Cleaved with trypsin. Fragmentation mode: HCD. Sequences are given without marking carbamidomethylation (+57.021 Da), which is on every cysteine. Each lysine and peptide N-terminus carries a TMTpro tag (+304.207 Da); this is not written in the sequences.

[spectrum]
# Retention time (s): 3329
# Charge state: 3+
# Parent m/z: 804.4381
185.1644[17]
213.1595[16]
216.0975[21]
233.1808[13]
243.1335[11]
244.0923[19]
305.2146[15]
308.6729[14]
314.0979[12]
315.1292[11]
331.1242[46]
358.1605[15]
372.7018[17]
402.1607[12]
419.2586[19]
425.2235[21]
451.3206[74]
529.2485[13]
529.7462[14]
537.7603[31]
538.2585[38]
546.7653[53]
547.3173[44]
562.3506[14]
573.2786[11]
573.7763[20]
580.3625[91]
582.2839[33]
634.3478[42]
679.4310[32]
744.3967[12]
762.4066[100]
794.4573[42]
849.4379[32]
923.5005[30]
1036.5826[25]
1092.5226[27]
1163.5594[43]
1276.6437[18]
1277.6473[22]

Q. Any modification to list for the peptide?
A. The answer is no.

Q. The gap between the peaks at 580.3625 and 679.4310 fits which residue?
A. The peaks are 99.0685 apart, matching valine (V) with residue mass 99.0684.

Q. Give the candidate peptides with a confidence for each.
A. NQSQSQDALVLEDVEK
ID confidence: 0.99
Could also be: n/a

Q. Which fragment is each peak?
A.
451.3206  y_1
580.3625  y_2
679.4310  y_3
794.4573  y_4
923.5005  y_5
1036.5826  y_6
419.2586  b_1
547.3173  b_2
634.3478  b_3
762.4066  b_4
849.4379  b_5
1092.5226  b_7
1163.5594  b_8
1276.6437  b_9
562.3506  y_2-H2O
744.3967  b_4-H2O
185.1644  internal LV-CO
213.1595  internal LV
216.0975  internal QS
243.1335  internal LE
244.0923  internal QD
315.1292  internal QDA
331.1242  internal SQD
358.1605  internal LED
402.1607  internal SQDA
305.2146  intact tag
1277.6473  b_9 isotope

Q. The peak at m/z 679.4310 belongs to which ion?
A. Peak at m/z 679.4310, assigned y_3: the last 3 residues (VEK), charge 1+.

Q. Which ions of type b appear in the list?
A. b1, b2, b3, b4, b5, b7, b8 and b9.

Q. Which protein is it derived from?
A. ATP-binding cassette sub-family C member 2 (ABCC2, Q92887), residues 279 to 294.